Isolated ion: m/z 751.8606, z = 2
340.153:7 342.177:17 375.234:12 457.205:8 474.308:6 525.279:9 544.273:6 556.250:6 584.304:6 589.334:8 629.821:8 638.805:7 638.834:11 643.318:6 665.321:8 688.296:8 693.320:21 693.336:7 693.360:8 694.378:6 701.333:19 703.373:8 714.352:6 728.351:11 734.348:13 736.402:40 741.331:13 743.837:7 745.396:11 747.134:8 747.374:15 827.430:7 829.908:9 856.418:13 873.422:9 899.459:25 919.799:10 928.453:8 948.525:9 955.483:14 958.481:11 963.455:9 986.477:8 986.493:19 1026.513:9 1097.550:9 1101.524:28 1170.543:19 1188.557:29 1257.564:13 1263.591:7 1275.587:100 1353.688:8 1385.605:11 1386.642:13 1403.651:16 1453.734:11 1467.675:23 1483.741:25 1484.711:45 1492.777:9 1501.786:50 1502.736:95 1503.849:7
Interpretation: VQSSDSYFDVLSR
Estimated confidence: 99%
Mods: none
Chemical formula: C65H99N17O24
Monoisotopic mass: 1501.7049 Da
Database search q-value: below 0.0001
Taxon: Chryseobacterium nematophagum
Fragment annotation:
340.153 7 none
342.177 17 none
375.234 12 y3
457.205 8 none
474.308 6 y4
525.279 9 none
544.273 6 none
556.250 6 none
584.304 6 none
589.334 8 y5
629.821 8 none
638.805 7 none
638.834 11 none
643.318 6 none
665.321 8 none
688.296 8 none
693.320 21 y12-H2O²⁺
693.336 7 none
693.360 8 none
694.378 6 none
701.333 19 none
703.373 8 none
714.352 6 none
728.351 11 none
734.348 13 none
736.402 40 y6
741.331 13 none
743.837 7 none
745.396 11 none
747.134 8 none
747.374 15 none
827.430 7 none
829.908 9 none
856.418 13 none
873.422 9 none
899.459 25 y7
919.799 10 none
928.453 8 none
948.525 9 none
955.483 14 none
958.481 11 none
963.455 9 none
986.477 8 none
986.493 19 y8
1026.513 9 none
1097.550 9 none
1101.524 28 y9
1170.543 19 y10-H2O
1188.557 29 y10
1257.564 13 y11-H2O
1263.591 7 none
1275.587 100 y11
1353.688 8 none
1385.605 11 none
1386.642 13 y12-NH3
1403.651 16 y12
1453.734 11 none
1467.675 23 none
1483.741 25 none
1484.711 45 none
1492.777 9 none
1501.786 50 none
1502.736 95 none
1503.849 7 none

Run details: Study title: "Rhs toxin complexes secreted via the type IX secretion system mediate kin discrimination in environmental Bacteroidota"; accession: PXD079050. Sample organism: Chryseobacterium nematophagum. Conditions of this sample: material: culture supernatant (secreted proteins); time: overnight culture; extract: TCA precipitation. The proteins were cleaved with trypsin. Spectra were acquired on timsTOF HT.